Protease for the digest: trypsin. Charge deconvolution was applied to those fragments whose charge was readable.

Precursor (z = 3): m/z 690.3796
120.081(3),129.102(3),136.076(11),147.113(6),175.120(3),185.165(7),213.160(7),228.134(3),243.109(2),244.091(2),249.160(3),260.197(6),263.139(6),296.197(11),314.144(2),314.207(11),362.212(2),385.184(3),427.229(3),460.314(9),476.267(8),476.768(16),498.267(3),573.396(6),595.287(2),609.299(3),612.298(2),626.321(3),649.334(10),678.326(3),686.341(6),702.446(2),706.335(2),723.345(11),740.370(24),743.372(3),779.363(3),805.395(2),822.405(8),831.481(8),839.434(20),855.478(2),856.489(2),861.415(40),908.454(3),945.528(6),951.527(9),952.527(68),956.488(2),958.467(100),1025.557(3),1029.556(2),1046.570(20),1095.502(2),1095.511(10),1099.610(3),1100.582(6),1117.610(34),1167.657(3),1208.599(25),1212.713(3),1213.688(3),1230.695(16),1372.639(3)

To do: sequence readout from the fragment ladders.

Precursor (3+) at m/z 690.3796: neutral mass 2068.117 Da.

Reading the y ions from the C-terminus, with water plus a proton (19.018) as the start:
y1 147.113: +128.095 = K
y2 260.197: +113.084 = L/I
y4 460.314: +200.117 = a gap, perhaps L/I + S, or T + V
y5 573.396: +113.082 = L/I
y6 702.446: +129.050 = E
y7 831.481: +129.035 = E
y8 945.528: +114.047 = N
y9 1046.570: +101.042 = T
y10 1117.610: +71.040 = A
y11 1230.695: +113.085 = L/I
Beyond the last y ion, up to the whole peptide (MH+): 838.43 = a gap of unknown composition

The b series is read from the N-terminus and starts from a proton (1.007):
b2 228.134: +227.127 = a gap, perhaps A + R, or L/I + N, or Q + V
b4 427.229: +199.095 = a gap, perhaps A + Q
b5 498.267: +71.038 = A
b6 626.321: +128.054 = Q
b7 740.370: +114.049 = N
b8 839.434: +99.064 = V
b9 952.527: +113.093 = L/I

Combined: (227.127 Da)(199.095 Da)AQNVLATNEEL(200.117 Da)LK. These steps give only the mass of each gap. Each L may be isoleucine.

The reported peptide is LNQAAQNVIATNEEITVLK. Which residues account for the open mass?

227.127 Da is LN, whose residues add up to 227.127.
199.095 Da is QA, whose residues add up to 199.096.
200.117 Da is TV, whose residues add up to 200.116.
Whole peptide: calculated 2068.116 Da, measured 2068.117.

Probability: 99%
Assigned peaks:
y1-H2O 129.102
y1 147.113
int. VI-CO 185.165
int. VI 213.160
b2 228.134
int. NQ 243.109
int. NE 244.091
y2 260.197
int. ITV-H2O 296.197
int. NQA 314.144
int. ITV 314.207
int. NQAA 385.184
b4 427.229
y4 460.314
b5 498.267
y5 573.396
b6-NH3 609.299
b6 626.321
y6 702.446
b7-NH3 723.345
b7 740.370
b8-NH3 822.405
y7 831.481
b8 839.434
y8 945.528
b9 952.527
y9-NH3 1029.556
y9 1046.570
y10-H2O 1099.610
y10-NH3 1100.582
y10 1117.610
y11 1230.695